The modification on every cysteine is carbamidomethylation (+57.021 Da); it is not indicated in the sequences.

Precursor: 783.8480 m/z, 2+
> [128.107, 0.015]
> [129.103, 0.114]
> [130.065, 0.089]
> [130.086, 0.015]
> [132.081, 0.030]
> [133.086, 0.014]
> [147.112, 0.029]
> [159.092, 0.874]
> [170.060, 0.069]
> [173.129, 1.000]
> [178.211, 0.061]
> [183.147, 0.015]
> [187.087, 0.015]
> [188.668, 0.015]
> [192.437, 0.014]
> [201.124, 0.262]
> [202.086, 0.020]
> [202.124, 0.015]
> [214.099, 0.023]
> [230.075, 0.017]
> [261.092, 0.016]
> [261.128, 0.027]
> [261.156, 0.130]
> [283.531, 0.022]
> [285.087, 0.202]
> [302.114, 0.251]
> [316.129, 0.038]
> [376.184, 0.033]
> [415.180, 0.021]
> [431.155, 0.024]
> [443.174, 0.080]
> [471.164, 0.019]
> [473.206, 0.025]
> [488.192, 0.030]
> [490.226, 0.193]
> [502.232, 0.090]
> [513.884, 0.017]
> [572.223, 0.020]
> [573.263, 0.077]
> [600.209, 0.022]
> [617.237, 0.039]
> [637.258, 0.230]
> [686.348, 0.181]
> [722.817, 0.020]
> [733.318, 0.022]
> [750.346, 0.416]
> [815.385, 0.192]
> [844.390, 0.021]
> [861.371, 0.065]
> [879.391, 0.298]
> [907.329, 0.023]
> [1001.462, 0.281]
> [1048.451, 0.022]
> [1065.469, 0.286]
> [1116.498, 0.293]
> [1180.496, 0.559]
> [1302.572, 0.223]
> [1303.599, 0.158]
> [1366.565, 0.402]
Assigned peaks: 147.112 y(1); 261.156 y(2); 376.184 y(3); 490.226 y(4); 637.258 y(5); 750.346 y(6); 879.391 y(7); 1065.469 y(8); 1180.496 y(9); 1366.565 y(10); 733.318 y(11)²⁺; 201.124 b(2); 502.232 b(4); 129.103 y(1)-H2O; 130.086 y(1)-NH3; 573.263 y(5)-CH4SO; 686.348 y(6)-CH4SO; 815.385 y(7)-CH4SO; 861.371 y(7)-H2O; 1048.451 y(8)-NH3; 1116.498 y(9)-CH4SO; 1302.572 y(10)-CH4SO; 173.129 a(2); 230.075 ND internal; 261.128 LM[+15.9949] internal; 302.114 WD internal; 316.129 WE internal; 431.155 DWE internal; 488.192 WDW internal; 617.237 WDWE internal; 159.092 imm W
Peptide: TVWDWELM[+15.9949]NDNK
Conf.: confident, 99%
Explained intensity: 83% | Bonds covered: 11 of 11 | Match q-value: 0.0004 | Neutral mass: 1565.681 Da | Residues the ladder does not order: none

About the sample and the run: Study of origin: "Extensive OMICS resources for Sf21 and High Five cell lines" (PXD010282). Species listed for the study: Spodoptera frugiperda and Trichoplusia ni. Proteolysis: trypsin. Multiply charged fragments may be listed at their singly charged m/z, since the data were charge-deconvoluted.